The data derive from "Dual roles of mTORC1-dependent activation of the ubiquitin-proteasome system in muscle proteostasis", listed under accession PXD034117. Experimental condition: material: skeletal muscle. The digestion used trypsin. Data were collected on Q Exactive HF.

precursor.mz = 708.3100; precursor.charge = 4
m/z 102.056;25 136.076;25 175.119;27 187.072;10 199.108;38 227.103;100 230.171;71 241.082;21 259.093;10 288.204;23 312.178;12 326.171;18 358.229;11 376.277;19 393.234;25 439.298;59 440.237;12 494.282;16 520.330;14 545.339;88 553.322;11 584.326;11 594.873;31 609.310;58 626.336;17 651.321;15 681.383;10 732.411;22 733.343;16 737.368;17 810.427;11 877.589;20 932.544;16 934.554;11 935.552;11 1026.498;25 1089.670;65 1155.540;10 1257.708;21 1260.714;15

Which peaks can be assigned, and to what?
y1 = 175.119, y2 = 312.178, y3 = 440.237, y4 = 553.322, y5 = 681.383, y6 = 810.427, y8 = 1026.498, y9 = 1155.540, b1 = 393.234, b2 = 494.282, b3 = 609.310, b4 = 737.368, imm. E = 102.056, imm. Y = 136.076, intact tag = 230.171

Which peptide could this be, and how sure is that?
(+229.16)-YTDQSGEEEEDYESEEQLQHR
Confidence in the match: almost certain

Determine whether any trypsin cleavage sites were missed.
None were missed.

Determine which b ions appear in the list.
b1, b2, b3 and b4.

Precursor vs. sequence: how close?
The expected m/z is 708.3086, making the error +2.0 ppm.

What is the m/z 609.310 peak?
The ion b3 accounts for m/z 609.310: the first 3 residues (YTD), charge 1+.